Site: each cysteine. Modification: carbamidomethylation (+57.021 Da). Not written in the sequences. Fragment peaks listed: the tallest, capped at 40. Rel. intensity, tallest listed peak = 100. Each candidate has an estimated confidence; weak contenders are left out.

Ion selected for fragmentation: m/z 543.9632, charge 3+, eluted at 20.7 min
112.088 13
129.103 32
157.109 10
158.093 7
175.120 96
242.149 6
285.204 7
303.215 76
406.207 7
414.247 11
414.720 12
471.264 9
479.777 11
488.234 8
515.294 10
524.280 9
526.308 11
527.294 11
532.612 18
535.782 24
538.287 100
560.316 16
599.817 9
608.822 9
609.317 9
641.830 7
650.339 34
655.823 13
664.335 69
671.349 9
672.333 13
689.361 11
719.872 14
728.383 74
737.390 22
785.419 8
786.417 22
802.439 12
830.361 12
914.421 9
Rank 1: RKEEERLEQEKR
Confidence: 99%
Modifications: none
Molecular formula: C66H116N24O24
Monoisotopic mass: 1628.8594 Da
Precursor mass error: +5.1 ppm
Residues the ladder does not order: none
Peak labels:
112.09	R-NH3 immonium
157.11	y1-H2O
158.09	y1-NH3
175.12	y1
285.20	b2
303.22	y2
406.21	b6-NH3²⁺
414.25	b3
414.72	b6²⁺
471.26	b7²⁺
479.78	y7²⁺
527.29	RLEQ internal
535.78	b8²⁺
538.29	precursor-NH3³⁺
560.32	y4
599.82	b9²⁺
608.82	y9²⁺
655.82	b10-NH3²⁺
664.34	b10²⁺
671.35	y5-H2O
672.33	b5
689.36	y5
719.87	b11-NH3²⁺
728.38	b11²⁺
737.39	y11²⁺
785.42	y6-NH3
802.44	y6

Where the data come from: organism=Homo sapiens. Experimental condition: material: cell line; strain: IOSE397. The digesting enzyme was trypsin. Which fragmentation method? HCD.